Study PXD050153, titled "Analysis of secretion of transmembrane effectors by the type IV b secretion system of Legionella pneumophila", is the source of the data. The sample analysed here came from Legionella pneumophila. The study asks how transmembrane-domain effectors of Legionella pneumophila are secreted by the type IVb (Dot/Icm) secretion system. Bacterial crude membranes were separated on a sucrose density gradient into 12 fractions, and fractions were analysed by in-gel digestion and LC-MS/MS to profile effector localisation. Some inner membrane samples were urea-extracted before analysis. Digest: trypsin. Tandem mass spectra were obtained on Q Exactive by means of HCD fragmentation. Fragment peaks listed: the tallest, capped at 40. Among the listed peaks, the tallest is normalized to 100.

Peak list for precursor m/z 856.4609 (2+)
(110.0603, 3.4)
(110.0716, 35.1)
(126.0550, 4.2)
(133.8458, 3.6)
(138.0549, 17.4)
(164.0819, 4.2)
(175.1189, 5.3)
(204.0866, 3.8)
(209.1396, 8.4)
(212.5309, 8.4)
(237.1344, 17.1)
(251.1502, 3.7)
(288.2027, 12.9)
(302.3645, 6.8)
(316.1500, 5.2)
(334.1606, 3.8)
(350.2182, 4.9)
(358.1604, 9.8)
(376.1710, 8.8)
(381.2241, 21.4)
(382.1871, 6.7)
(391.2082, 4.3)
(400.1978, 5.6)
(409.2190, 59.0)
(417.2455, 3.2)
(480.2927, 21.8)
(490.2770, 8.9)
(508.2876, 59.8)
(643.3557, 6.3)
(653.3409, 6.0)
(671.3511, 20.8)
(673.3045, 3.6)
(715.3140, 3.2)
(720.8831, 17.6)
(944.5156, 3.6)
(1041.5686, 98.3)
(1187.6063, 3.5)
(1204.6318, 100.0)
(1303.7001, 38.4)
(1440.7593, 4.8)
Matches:
- ASIHVYPNSQVVELR (confident)
Molecular formula: C76H122N22O23
Theoretical neutral mass: 1710.9053 Da
Precursor error: +1.1 ppm
Explained intensity: 86%
Bonds covered: 8 of 14
Neutral mass: 1710.907 Da
Assignments:
(110.0603, 3.4) none
(110.0716, 35.1) immonium H
(126.0550, 4.2) none
(133.8458, 3.6) none
(138.0549, 17.4) none
(164.0819, 4.2) none
(175.1189, 5.3) y1
(204.0866, 3.8) none
(209.1396, 8.4) internal HV-CO
(212.5309, 8.4) none
(237.1344, 17.1) internal HV
(251.1502, 3.7) internal IH
(288.2027, 12.9) y2
(302.3645, 6.8) none
(316.1500, 5.2) none
(334.1606, 3.8) none
(350.2182, 4.9) internal IHV
(358.1604, 9.8) none
(376.1710, 8.8) none
(381.2241, 21.4) a4
(382.1871, 6.7) none
(391.2082, 4.3) b4-H2O
(400.1978, 5.6) internal HVY
(409.2190, 59.0) b4
(417.2455, 3.2) y3
(480.2927, 21.8) a5
(490.2770, 8.9) b5-H2O
(508.2876, 59.8) b5
(643.3557, 6.3) a6
(653.3409, 6.0) b6-H2O
(671.3511, 20.8) b6
(673.3045, 3.6) none
(715.3140, 3.2) none
(720.8831, 17.6) y12 2+
(944.5156, 3.6) y8
(1041.5686, 98.3) y9
(1187.6063, 3.5) y10-NH3
(1204.6318, 100.0) y10
(1303.7001, 38.4) y11
(1440.7593, 4.8) y12